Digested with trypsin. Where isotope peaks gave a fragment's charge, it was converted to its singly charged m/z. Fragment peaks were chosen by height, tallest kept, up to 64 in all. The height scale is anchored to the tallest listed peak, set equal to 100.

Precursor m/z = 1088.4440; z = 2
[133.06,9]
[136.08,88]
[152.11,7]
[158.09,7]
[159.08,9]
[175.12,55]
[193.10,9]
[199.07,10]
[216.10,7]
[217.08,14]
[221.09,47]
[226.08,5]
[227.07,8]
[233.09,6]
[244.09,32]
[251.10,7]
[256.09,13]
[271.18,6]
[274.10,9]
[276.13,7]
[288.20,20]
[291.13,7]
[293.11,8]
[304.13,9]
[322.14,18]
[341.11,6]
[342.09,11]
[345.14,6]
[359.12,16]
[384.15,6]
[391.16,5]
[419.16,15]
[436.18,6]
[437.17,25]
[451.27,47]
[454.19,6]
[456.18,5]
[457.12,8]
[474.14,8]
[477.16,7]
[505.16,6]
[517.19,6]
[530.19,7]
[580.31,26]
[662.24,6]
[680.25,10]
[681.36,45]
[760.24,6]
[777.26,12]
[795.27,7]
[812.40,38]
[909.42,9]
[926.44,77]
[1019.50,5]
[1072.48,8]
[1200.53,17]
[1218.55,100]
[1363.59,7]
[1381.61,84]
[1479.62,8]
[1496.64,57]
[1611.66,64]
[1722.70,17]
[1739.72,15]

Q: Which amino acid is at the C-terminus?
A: R (arginine).

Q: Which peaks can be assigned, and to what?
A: 175.12 [y1], 288.20 [y2], 451.27 [y3], 580.31 [y4], 681.36 [y5], 812.40 [y6], 926.44 [y7], 1218.55 [y9], 1381.61 [y10], 1496.64 [y11], 1611.66 [y12], 1739.72 [y13], 221.09 [b2], 322.14 [b3], 437.17 [b4], 680.25 [b6], 795.27 [b7], 158.09 [y1-NH3], 271.18 [y2-NH3], 909.42 [y7-NH3], 1072.48 [y8-NH3], 1200.53 [y9-H2O], 1363.59 [y10-H2O], 1479.62 [y11-NH3], 1722.70 [y13-NH3], 304.13 [b3-H2O], 419.16 [b4-H2O], 662.24 [b6-H2O], 777.26 [b7-H2O], 193.10 [a2], 159.08 [int(GT)], 199.07 [int(TD-H2O)], 216.10 [int(DQ-CO)], 217.08 [int(TD)], 244.09 [int(DQ)], 256.09 [int(GTD-H2O)], 274.10 [int(GTD)], 293.11 [int(YE)], 345.14 [int(TDQ)], 359.12 [int(DQD)], 474.14 [int(DQDD)], 136.08 [imm. Y]

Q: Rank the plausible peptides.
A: YGTDQDDYEYNMTEYLR
Reliability: 99%
Lower-ranked matches: none

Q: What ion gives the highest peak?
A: For m/z 1218.55, the assignment is y9: the last 9 residues (EYNMTEYLR), charge 1+.

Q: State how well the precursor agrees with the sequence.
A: Theoretical m/z 1088.4442; mass error -0.2 ppm.

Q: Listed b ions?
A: b2, b3, b4, b6 and b7.

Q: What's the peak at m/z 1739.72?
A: What appears at m/z 1739.72 is y13, namely the last 13 residues (QDDYEYNMTEYLR), charge 1+.